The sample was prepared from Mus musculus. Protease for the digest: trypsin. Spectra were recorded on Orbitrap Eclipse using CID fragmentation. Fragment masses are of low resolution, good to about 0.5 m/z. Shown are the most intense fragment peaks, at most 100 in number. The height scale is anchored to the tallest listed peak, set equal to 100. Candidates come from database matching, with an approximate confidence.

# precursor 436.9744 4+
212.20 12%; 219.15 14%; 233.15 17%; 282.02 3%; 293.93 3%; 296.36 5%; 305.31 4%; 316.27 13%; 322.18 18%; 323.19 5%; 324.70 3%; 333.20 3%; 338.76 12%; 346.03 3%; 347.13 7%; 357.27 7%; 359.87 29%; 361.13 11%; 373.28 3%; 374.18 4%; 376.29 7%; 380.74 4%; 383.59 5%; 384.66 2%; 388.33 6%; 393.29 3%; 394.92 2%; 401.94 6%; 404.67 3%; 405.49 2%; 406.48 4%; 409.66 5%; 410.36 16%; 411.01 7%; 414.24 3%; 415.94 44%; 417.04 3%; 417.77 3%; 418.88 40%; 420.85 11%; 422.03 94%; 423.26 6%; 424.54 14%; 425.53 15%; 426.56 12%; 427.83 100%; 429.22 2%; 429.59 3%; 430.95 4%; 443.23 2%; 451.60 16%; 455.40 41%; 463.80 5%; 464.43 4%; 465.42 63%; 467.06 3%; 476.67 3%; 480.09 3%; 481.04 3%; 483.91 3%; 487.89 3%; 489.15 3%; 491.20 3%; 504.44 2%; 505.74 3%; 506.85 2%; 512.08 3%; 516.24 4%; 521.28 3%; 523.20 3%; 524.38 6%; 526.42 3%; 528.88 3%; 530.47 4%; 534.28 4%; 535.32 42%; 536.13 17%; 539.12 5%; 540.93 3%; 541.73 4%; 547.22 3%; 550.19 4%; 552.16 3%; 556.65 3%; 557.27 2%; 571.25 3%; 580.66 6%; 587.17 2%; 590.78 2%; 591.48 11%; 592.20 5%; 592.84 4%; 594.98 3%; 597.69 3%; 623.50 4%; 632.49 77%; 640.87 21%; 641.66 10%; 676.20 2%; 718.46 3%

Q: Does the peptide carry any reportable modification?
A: Yes, the peptide carries a TMTpro tag on the N-terminus, carbamidomethylation on C1, carbamidomethylation on C4 and a TMTpro tag on K9.

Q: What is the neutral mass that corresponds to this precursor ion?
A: The neutral mass is 1743.868 Da, from (m/z − 1.00728) × 4.

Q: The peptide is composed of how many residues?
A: 9 amino acid residues.

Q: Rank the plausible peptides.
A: (+304.21)-C(+57.02)PNC(+57.02)GTHYK(+304.21)
Estimated probability: 0.95

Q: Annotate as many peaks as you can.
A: 418.88 = b4^2+ | 427.83 = y8^3+ | 455.40 = y5^2+ | 465.42 = b1 | 535.32 = y6^2+ | 640.87 = y8^2+

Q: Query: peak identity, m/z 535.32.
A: m/z: 535.32 | Ion: y6^2+ | Description: the last 6 residues (CGTHYK), charge 2+